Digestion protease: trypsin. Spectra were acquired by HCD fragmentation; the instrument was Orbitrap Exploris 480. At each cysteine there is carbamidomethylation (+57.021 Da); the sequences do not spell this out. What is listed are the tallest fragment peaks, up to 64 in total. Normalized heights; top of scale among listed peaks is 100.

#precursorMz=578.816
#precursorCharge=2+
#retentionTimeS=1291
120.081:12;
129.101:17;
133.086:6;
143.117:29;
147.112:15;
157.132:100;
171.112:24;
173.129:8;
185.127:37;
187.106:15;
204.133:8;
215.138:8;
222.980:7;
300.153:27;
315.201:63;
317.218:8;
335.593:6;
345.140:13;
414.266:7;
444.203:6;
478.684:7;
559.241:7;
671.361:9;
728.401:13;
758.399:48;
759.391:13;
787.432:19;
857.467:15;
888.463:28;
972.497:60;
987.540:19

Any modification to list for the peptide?
Negative.

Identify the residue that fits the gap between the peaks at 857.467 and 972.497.
Peak-to-peak difference 115.030; matches aspartate (D), residue mass 115.027.

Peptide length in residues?
Its length is 11 residues.

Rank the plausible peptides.
AIDVSEQVPAK
Probability: 0.99

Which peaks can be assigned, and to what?
y1	147.112
y3	315.201
y4	414.266
y6	671.361
y7	758.399
y8	857.467
y9	972.497
b2	185.127
b3	300.153
y1-H2O	129.101
a2	157.132
internal VS	187.106
internal SEQ	345.140
internal VSEQ	444.203